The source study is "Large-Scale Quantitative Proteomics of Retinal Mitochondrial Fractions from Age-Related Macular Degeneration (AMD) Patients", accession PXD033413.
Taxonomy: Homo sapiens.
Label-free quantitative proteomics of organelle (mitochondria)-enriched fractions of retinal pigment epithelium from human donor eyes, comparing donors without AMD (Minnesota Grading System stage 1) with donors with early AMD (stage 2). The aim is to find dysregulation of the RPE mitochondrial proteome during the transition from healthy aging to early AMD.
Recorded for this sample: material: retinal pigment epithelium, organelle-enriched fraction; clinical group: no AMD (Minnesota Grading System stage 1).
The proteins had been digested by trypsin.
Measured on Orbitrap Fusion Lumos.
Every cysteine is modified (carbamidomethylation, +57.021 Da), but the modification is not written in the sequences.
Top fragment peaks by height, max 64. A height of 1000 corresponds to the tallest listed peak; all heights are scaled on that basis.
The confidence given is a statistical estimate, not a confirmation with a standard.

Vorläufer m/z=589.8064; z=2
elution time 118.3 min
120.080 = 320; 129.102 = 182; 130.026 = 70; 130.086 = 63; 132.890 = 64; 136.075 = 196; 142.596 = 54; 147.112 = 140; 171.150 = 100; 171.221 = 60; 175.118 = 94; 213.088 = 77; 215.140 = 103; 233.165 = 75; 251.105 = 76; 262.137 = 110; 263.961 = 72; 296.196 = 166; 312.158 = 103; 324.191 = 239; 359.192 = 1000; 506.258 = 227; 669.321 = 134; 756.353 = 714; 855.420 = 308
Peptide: [Gln->pyro-Glu]-QLVVSYFPDK
Chance of being right: 99%
Modified residues: cyclisation to pyroglutamate on the N-terminus
Chemical formula: C57H83N11O16
Calculated monoisotopic mass: 1177.6019 Da
Error: -3.1 ppm
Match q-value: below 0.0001
Protein match: Transmembrane protein 41A (TMEM41A, Q96HV5)
Residues: 129-138
Observed mass: 1177.598 Da
Order not fixed by the main ion series: Q1-V3
Peak labels:
120.080 = 320 <F immonium>; 129.102 = 182 <y1-18>; 130.026 = 70 <unknown>; 130.086 = 63 <y1-17>; 132.890 = 64 <unknown>; 136.075 = 196 <Y immonium>; 142.596 = 54 <unknown>; 147.112 = 140 <y1>; 171.150 = 100 <unknown>; 171.221 = 60 <unknown>; 175.118 = 94 <unknown>; 213.088 = 77 <PD internal>; 215.140 = 103 <unknown>; 233.165 = 75 <unknown>; 251.105 = 76 <unknown>; 262.137 = 110 <y2>; 263.961 = 72 <unknown>; 296.196 = 166 <a3>; 312.158 = 103 <unknown>; 324.191 = 239 <b3>; 359.192 = 1000 <y3>; 506.258 = 227 <y4>; 669.321 = 134 <y5>; 756.353 = 714 <y6>; 855.420 = 308 <y7>